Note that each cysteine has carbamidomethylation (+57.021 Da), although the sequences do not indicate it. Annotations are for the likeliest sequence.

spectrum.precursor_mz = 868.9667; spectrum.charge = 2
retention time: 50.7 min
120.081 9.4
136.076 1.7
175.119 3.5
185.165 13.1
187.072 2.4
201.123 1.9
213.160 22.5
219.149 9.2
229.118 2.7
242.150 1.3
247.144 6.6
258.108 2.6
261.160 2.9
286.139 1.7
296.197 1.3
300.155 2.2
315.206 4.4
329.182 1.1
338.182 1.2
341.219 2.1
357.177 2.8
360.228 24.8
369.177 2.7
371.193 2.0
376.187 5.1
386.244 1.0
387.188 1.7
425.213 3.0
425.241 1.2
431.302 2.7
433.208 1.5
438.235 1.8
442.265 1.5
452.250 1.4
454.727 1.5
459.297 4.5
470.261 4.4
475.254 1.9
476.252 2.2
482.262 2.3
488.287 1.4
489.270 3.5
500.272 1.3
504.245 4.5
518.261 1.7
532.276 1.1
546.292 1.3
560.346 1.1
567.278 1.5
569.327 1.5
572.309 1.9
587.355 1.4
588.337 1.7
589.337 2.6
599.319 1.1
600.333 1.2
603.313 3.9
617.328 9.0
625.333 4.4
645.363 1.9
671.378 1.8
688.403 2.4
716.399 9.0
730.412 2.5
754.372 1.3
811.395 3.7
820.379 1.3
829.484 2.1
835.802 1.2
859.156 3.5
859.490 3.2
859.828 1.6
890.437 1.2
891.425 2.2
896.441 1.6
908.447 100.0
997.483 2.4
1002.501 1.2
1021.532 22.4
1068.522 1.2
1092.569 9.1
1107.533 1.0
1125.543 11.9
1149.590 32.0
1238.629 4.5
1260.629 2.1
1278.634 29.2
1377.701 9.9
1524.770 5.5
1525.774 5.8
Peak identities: 175.119 (y1 +R); 338.182 (y2 +Y); 425.213 (y3 +S); 625.333 (y5 +TV); 754.372 (y6 +E); 811.395 (y7 +G); 908.447 (y8 +P); 454.727 (y8^2); 1021.532 (y9 +L); 1092.569 (y10 +A); 1149.590 (y11 +G); 1278.634 (y12 +E); 1377.701 (y13 +V); 1524.770 (y14 +F); 213.160 (b2 +VI); 360.228 (b3 +F); 459.297 (b4 +V); 588.337 (b5 +E); 645.363 (b6 +G); 716.399 (b7 +A); 829.484 (b8 +L); 890.437 (y8-18); 891.425 (y8-17); 1260.629 (y12-18); 185.165 (a2); 431.302 (a4); 560.346 (a5); 688.403 (a7); 187.072 (internal EG); 201.123 (internal TV); 219.149 (internal FV-28); 229.118 (internal VE); 242.150 (internal GAL); 247.144 (internal FV); 258.108 (internal EGA); 261.160 (internal IF); 286.139 (internal VEG); 357.177 (internal VEGA); 371.193 (internal EGAL); 376.187 (internal FVE); 387.188 (internal GETV); 433.208 (internal FVEG); 489.270 (internal IFVE); 120.081 (F immonium); 136.076 (Y immonium); 1525.774 (y14 M+1)
Putative IDs: {"VIFVEGALPGETVSYR": "99%"}
Mods: none | Mass error: +2.5 ppm | Share of listed intensity explained: 78% | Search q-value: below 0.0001 | Protein: 23S rRNA (uracil(1939)-C(5))-methyltransferase RlmD (rlmD, Q0K956) | Position in protein: 26-41 | Organism: Cupriavidus necator | Observed mass: 1735.919 Da

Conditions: The biological material was derived from Cupriavidus necator H16. The study asks how the chemolithoautotroph Cupriavidus necator H16 allocates its proteome across growth conditions. Cells were grown in chemostats limited by fructose, formate, succinate or ammonium, with the dilution (growth) rate raised stepwise from 0.05 to 0.25 per hour. Steady-state proteomes were quantified label-free and used to constrain a resource balance analysis model. Conditions of this sample: strain: H16 (DSM 428); genome: GCA_000009285.2; material: whole cells; setting: chemostat steady state; medium: minimal medium, ammonium limitation (fructose carbon source); dilution rate: 0.20 per hour. Protease for the digest: trypsin. Instrument: Q Exactive HF (fragmentation by HCD).